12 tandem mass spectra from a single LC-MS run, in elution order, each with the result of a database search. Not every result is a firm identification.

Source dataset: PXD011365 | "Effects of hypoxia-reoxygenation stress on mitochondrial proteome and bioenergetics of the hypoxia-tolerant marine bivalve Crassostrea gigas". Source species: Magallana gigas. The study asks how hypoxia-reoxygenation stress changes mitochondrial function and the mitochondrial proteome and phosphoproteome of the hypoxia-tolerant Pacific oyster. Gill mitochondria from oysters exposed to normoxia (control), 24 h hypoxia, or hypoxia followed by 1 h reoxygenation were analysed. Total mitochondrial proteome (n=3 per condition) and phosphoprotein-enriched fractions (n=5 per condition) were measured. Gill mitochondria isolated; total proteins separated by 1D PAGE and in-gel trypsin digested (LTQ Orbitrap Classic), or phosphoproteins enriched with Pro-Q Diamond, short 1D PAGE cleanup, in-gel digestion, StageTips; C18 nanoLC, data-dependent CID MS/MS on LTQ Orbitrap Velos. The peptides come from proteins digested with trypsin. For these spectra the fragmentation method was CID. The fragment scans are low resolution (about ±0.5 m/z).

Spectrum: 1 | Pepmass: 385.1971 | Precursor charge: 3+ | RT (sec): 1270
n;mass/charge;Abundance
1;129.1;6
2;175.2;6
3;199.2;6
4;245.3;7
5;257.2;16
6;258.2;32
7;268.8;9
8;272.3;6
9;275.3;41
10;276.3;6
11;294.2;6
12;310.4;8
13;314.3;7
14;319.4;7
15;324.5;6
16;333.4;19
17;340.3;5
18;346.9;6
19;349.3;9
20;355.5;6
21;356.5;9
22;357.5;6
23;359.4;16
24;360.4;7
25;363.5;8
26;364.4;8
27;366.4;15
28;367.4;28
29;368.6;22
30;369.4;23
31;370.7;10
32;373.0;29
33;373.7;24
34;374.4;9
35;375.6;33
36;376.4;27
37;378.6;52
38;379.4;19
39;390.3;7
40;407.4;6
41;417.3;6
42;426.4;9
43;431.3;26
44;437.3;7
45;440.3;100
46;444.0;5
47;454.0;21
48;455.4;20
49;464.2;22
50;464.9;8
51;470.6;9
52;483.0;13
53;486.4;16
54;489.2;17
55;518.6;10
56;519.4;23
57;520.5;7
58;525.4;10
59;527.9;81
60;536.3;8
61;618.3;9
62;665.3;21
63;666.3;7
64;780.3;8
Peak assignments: [(275.3, "y2 +QK"), (390.3, "y3 +D"), (489.2, "y4 +V"), (245.3, "y4++"), (618.3, "y5 +E"), (374.4, "y6++ +E"), (527.9, "y9++ +GHI"), (294.2, "b3 +VGH"), (407.4, "b4 +I"), (536.3, "b5 +E"), (268.8, "b5++"), (665.3, "b6 +E"), (440.3, "b8++ +VD"), (257.2, "y2-H2O"), (258.2, "y2-NH3"), (333.4, "b6++ or y8+++"), (666.3, "b6 13C")]
Assignment: VGHIEEVDQK [highly likely, 90%]

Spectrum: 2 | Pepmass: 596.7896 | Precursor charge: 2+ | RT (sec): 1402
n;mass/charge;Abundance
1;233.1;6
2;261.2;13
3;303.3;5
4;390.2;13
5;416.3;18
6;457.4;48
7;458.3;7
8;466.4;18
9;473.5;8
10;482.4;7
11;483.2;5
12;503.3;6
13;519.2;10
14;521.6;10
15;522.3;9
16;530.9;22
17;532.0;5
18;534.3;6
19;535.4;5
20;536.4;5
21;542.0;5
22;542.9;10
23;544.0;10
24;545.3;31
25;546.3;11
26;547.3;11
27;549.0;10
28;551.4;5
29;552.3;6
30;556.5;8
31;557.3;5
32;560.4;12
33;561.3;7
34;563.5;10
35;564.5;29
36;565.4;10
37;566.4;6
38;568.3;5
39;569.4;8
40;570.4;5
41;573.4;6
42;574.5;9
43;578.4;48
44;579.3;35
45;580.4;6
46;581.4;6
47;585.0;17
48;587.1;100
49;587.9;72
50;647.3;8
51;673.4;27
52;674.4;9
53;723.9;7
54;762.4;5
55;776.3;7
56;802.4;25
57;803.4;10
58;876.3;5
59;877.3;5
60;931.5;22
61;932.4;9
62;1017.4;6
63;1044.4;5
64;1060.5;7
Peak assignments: [(303.3, "y2 +QR"), (416.3, "y3 +L"), (545.3, "y4 +E"), (673.4, "y5 +K"), (802.4, "y6 +E"), (931.5, "y7 +E"), (466.4, "y7++"), (1060.5, "y8 +E"), (530.9, "y8++"), (261.2, "b2 +ME"), (390.2, "b3 +E"), (519.2, "b4 +E"), (647.3, "b5 +K"), (776.3, "b6 +E"), (1017.4, "b8 +LQ"), (457.4, "y7-H2O++"), (233.1, "a2"), (587.1, "prec-H2O++"), (546.3, "y4 13C"), (674.4, "y5 13C"), (803.4, "y6 13C"), (932.4, "y7 13C")]
Assignment: MEEEKELQR isolated at M+1 [almost certain, 99%]

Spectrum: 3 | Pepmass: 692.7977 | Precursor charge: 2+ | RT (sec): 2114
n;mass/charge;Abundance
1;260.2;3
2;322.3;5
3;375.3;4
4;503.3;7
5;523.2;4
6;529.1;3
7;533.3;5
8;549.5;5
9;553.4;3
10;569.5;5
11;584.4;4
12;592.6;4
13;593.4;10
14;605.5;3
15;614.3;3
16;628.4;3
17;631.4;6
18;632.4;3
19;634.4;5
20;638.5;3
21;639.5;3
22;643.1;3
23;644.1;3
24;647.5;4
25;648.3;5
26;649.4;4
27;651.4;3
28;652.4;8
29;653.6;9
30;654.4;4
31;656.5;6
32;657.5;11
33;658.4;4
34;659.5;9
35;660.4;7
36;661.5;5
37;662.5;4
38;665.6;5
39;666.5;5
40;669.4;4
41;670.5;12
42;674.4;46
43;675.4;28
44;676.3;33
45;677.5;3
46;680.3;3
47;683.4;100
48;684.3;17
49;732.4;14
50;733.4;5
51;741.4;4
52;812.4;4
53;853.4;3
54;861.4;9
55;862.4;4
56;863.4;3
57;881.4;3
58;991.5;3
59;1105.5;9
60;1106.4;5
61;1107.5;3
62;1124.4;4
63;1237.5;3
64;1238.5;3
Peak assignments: [(260.2, "y2 +IK"), (375.3, "y3 +D"), (503.3, "y4 +Q"), (631.4, "y5 +Q"), (732.4, "y6 +T"), (861.4, "y7 +E"), (1105.5, "y9 +DE"), (553.4, "y9++"), (523.2, "b4"), (652.4, "b5 +E"), (881.4, "b7 +TQ"), (1124.4, "b9 +QD"), (1237.5, "b10 +I"), (614.3, "y5-NH3"), (991.5, "b8-H2O"), (683.4, "prec-H2O++"), (632.4, "y5 13C"), (733.4, "y6 13C"), (862.4, "y7 13C"), (1238.5, "b10 13C")]
Assignment: YDDEETQQDIK isolated at M+1 [almost certain, 99%]

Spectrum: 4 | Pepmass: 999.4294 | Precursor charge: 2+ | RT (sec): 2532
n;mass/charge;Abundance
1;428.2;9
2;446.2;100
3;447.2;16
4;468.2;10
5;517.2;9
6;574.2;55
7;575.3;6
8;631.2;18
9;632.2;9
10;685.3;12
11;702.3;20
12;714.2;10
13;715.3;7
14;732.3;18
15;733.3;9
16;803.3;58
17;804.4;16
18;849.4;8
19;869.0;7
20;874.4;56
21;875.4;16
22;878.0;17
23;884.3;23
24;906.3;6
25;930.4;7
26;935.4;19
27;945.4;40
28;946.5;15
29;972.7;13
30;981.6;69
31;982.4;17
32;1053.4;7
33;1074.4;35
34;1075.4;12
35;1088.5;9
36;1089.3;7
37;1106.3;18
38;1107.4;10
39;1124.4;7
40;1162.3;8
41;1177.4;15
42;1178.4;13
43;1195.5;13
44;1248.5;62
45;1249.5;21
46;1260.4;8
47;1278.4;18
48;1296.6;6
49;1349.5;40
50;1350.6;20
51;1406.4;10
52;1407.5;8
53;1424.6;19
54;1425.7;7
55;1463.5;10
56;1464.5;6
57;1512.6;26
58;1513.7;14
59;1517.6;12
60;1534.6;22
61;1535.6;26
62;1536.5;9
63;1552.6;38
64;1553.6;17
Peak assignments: [(446.2, "y4"), (517.2, "y5 +A"), (574.2, "y6 +G"), (702.3, "y7 +Q"), (803.3, "y8 +T"), (874.4, "y9 +A"), (945.4, "y10 +A"), (1074.4, "y11 +E"), (1248.5, "y12 +C[Propionamide]"), (1349.5, "y13 +T"), (1512.6, "y14 +Y"), (849.4, "y16++ +GQ"), (878.0, "y17++ +G"), (935.4, "y18++ +N"), (1053.4, "b9"), (1124.4, "b10 +A"), (1195.5, "b11 +A"), (1296.6, "b12 +T"), (1424.6, "b13 +Q"), (1552.6, "b15 +GA"), (428.2, "y4-H2O"), (685.3, "y7-NH3"), (468.2, "b5-H2O"), (631.2, "b6-H2O"), (732.3, "b7-H2O"), (906.3, "b8-H2O"), (1106.3, "b10-H2O"), (1177.4, "b11-H2O"), (1278.4, "b12-H2O"), (1406.4, "b13-H2O"), (1463.5, "b14-H2O"), (1534.6, "b15-H2O"), (1535.6, "b15-NH3"), (447.2, "y4 13C"), (575.3, "y6 13C"), (804.4, "y8 13C"), (875.4, "y9 13C"), (946.5, "y10 13C"), (1075.4, "y11 13C"), (1249.5, "y12 13C"), (1350.6, "y13 13C"), (1425.7, "b13 13C"), (1513.7, "y14 13C"), (1536.5, "b15-NH3 13C"), (1553.6, "b15 13C")]
Assignment: ENGGQYTC[Propionamide]EAATQGAPSDK [highly likely, 90%]

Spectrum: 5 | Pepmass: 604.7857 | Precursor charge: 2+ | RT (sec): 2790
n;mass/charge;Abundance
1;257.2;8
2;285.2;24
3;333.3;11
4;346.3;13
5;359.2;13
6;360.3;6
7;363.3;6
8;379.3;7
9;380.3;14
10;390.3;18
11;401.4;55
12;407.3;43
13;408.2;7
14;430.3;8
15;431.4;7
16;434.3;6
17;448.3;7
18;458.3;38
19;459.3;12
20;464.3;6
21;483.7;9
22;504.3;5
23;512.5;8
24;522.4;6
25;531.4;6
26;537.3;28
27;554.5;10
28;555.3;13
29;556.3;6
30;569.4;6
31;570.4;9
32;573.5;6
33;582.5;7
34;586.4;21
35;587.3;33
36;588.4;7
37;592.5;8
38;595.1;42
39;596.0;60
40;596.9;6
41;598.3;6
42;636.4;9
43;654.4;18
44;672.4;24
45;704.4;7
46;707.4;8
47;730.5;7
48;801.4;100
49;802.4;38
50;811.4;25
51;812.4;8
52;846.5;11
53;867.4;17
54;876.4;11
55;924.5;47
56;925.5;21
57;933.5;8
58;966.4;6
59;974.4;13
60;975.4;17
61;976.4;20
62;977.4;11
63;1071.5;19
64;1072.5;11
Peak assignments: [(333.3, "y3 +GEK"), (448.3, "y4 +N[Deamidated]"), (811.4, "y7 +AEY"), (924.5, "y8 +I"), (1071.5, "y9 +F"), (285.2, "b2 +HF"), (598.3, "b5 +IAE"), (876.4, "b7 +YN[Deamidated]"), (933.5, "b8 +G"), (380.3, "b3-H2O"), (257.2, "a2"), (570.4, "a5"), (596.0, "prec-H2O++"), (812.4, "y7 13C"), (925.5, "y8 13C"), (1072.5, "y9 13C")]
Assignment: HFIAEYN[Deamidated]GEK [highly likely, 90%]

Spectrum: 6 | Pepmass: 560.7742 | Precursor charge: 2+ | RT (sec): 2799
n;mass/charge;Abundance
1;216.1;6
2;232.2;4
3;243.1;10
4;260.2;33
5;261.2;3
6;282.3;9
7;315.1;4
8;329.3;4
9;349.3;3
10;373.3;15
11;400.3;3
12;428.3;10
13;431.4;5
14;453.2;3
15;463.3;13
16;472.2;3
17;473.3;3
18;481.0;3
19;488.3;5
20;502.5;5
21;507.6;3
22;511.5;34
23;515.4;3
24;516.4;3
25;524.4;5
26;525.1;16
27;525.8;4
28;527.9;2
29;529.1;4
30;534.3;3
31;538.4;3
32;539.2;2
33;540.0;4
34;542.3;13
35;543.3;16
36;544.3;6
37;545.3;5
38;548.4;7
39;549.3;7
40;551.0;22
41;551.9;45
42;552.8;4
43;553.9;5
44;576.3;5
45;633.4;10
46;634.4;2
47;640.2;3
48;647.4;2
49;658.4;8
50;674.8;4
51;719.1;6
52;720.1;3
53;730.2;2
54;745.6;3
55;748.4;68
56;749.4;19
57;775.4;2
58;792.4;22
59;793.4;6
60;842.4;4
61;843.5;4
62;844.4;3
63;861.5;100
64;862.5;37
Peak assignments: [(349.3, "y3 +SSR"), (463.3, "y4 +N"), (576.3, "y5 +I"), (633.4, "y6 +G"), (748.4, "y7 +N[Deamidated]"), (861.5, "y8 +L"), (511.5, "y9++ +C[Carbamidomethyl]"), (260.2, "b2 +VC[Carbamidomethyl]"), (373.3, "b3 +L"), (488.3, "b4 +N[Deamidated]"), (545.3, "b5 +G"), (658.4, "b6 +I"), (843.5, "y8-H2O"), (243.1, "b2-NH3"), (842.4, "b8-NH3"), (232.2, "a2"), (551.9, "prec-H2O++"), (634.4, "y6 13C"), (749.4, "y7 13C"), (862.5, "y8 13C")]
Assignment: VC[Carbamidomethyl]LN[Deamidated]GINSSR [almost certain, 99%]

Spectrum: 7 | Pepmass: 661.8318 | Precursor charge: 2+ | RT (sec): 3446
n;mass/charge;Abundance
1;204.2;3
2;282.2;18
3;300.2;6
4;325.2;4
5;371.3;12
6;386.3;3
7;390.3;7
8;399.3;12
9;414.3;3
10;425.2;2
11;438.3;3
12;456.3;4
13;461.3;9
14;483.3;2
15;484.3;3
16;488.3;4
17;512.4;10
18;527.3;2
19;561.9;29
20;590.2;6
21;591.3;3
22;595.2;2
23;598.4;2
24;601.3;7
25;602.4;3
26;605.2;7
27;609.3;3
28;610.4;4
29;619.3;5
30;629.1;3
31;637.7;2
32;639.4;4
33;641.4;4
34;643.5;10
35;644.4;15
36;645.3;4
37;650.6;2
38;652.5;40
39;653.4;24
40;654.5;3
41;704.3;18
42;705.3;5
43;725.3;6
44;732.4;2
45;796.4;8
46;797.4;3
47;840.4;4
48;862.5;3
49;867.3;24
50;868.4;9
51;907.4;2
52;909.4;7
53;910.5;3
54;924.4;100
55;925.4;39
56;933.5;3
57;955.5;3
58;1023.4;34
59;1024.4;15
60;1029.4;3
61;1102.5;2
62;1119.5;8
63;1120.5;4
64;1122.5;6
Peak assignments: [(204.2, "y2 +GK"), (390.3, "y4 +GE"), (461.3, "y5 +A"), (590.2, "y6 +E"), (704.3, "y7 +N"), (867.3, "y8 +Y"), (924.4, "y9 +G"), (1023.4, "y10 +V"), (512.4, "y10++"), (1122.5, "y11 +V"), (561.9, "y11++"), (300.2, "b3 +LSV"), (399.3, "b4 +V"), (456.3, "b5 +G"), (619.3, "b6 +Y"), (862.5, "b8 +NE"), (933.5, "b9 +A"), (1119.5, "b11 +GE"), (907.4, "y9-NH3"), (282.2, "b3-H2O"), (438.3, "b5-H2O"), (601.3, "b6-H2O"), (1102.5, "b11-NH3"), (371.3, "a4"), (652.5, "prec-H2O++"), (602.4, "b6-H2O 13C"), (705.3, "y7 13C"), (868.4, "y8 13C"), (925.4, "y9 13C"), (1024.4, "y10 13C"), (1120.5, "b11 13C")]
Assignment: LSVVGYNEAGEGK [almost certain, 99%]

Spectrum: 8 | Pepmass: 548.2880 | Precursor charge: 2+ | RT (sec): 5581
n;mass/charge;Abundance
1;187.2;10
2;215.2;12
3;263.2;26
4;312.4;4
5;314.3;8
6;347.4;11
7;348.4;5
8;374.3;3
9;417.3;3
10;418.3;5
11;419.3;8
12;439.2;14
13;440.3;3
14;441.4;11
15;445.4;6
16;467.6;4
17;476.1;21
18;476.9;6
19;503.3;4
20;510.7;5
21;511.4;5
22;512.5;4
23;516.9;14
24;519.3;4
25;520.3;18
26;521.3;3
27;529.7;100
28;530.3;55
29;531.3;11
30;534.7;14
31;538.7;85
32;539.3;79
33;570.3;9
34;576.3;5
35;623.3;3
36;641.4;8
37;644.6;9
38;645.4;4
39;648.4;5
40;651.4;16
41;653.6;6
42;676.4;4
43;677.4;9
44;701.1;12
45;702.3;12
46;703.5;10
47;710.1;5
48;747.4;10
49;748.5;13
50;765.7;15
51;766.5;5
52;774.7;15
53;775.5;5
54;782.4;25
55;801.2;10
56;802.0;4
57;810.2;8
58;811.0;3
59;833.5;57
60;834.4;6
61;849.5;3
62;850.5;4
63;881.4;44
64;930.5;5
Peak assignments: [(263.2, "y2 +PF"), (419.3, "y3 +R"), (520.3, "y4 +T"), (651.4, "y5 +M"), (782.4, "y6 +M"), (881.4, "y7 +V"), (441.4, "y7++"), (215.2, "b2 +TI"), (314.3, "b3 +V"), (445.4, "b4 +M"), (576.3, "b5 +M"), (677.4, "b6 +T"), (833.5, "b7 +R"), (930.5, "b8 +P"), (503.3, "y4-NH3"), (187.2, "a2"), (539.3, "prec-H2O++"), (521.3, "y4 13C"), (834.4, "b7 13C")]
Assignment: TIVMMTRPF [almost certain, 99%]

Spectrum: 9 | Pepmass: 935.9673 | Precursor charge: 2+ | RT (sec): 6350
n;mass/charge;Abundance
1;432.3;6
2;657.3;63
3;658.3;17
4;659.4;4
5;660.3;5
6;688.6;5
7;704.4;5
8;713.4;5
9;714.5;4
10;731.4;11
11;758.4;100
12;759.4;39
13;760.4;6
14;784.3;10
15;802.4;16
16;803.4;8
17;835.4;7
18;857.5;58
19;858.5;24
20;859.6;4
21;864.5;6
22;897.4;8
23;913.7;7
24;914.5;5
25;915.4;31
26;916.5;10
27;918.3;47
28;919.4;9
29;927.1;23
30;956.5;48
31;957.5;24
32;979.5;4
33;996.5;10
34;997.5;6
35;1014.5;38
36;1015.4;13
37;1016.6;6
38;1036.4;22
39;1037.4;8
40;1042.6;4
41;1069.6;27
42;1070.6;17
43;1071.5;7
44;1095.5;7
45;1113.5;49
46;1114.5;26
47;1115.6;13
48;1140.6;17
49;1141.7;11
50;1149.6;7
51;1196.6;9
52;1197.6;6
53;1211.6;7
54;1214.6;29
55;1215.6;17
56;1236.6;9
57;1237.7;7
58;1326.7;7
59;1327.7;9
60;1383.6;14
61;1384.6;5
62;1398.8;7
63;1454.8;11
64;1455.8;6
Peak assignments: none
Assignment: no peptide assigned

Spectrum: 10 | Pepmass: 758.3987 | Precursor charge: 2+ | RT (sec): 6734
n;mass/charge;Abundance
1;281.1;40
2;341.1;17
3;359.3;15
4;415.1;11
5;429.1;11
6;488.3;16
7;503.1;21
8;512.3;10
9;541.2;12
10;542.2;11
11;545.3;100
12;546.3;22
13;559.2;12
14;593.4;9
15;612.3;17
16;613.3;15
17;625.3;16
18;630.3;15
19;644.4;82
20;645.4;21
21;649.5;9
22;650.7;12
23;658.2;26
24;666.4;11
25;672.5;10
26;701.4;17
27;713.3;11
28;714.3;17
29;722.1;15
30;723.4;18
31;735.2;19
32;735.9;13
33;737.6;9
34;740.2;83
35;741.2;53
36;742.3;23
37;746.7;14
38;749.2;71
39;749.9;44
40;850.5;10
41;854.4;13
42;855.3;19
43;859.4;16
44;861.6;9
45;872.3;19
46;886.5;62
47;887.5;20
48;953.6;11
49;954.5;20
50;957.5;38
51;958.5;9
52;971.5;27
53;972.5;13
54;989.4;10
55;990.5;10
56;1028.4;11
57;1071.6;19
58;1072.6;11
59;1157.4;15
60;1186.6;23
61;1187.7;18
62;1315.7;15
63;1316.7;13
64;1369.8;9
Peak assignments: none
Assignment: no peptide assigned

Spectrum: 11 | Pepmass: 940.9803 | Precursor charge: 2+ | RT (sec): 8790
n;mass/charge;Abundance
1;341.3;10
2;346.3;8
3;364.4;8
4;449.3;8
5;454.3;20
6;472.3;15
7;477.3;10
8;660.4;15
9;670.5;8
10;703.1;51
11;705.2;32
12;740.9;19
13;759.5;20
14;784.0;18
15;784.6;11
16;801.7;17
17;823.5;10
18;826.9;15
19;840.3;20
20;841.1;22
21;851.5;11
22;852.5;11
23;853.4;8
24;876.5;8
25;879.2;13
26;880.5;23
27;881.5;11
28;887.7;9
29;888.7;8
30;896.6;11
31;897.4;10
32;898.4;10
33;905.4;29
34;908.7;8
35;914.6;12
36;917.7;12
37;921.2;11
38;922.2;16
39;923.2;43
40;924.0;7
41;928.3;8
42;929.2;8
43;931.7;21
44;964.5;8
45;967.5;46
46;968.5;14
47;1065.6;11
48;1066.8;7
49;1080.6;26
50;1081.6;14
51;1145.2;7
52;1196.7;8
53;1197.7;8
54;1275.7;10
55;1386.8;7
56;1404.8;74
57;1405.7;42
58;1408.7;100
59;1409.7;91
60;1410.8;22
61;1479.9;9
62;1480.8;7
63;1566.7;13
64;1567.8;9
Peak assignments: [(660.4, "y6"), (823.5, "y7 +Y"), (880.5, "y8 +G"), (967.5, "y9 +S"), (1080.6, "y10 +L"), (1404.8, "y13 +PNL"), (703.1, "y13++"), (759.5, "y14++ +L"), (841.1, "y15++ +Y"), (364.4, "b3 +LSY"), (477.3, "b4 +L"), (801.7, "b7 +PNL"), (914.6, "b8 +L"), (1566.7, "b14"), (1386.8, "y13-H2O"), (346.3, "b3-H2O"), (670.5, "b6-H2O"), (784.6, "b7-NH3"), (896.6, "b8-H2O"), (449.3, "a4"), (881.5, "y8 13C"), (968.5, "y9 13C"), (1081.6, "y10 13C"), (1405.7, "y13 13C"), (1567.8, "b14 13C")]
Assignment: LSYLPNLLSGYGC[Propionamide]NPAK [more likely than not, 70%]

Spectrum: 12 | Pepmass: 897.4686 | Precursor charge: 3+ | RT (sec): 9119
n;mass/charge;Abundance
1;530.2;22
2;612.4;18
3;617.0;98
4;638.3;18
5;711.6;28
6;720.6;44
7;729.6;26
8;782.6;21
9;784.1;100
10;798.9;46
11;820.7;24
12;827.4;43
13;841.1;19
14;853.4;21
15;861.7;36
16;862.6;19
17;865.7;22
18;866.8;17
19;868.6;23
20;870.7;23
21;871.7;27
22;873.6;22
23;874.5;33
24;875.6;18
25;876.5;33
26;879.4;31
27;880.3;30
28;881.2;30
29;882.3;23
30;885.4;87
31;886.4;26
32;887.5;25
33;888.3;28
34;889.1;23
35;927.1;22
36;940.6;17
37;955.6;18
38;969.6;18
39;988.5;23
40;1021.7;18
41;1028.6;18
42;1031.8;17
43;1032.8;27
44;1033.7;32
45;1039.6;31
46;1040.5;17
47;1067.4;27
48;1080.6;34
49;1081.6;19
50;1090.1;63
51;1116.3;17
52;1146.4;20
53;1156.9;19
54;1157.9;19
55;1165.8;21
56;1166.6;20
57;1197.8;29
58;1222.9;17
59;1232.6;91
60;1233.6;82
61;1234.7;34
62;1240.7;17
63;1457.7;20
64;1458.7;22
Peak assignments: [(874.5, "y8"), (1232.6, "y23++"), (940.6, "b9"), (1039.6, "b10 +V"), (1457.7, "b14"), (729.6, "b14++"), (1080.6, "b20++"), (1116.3, "b21++ +A"), (1165.8, "b22++ +V"), (612.4, "y6-H2O or b12-H2O++"), (875.6, "y8 13C"), (1040.5, "b10 13C"), (1458.7, "b14 13C")]
Assignment: LLQVDKGDAVTTSEPFDPFVAVN[Deamidated]VK [less likely, 35%]; or LLQ[Deamidated]VDKGDAVTTSEPFDPFVAVNVK [less likely, 20%]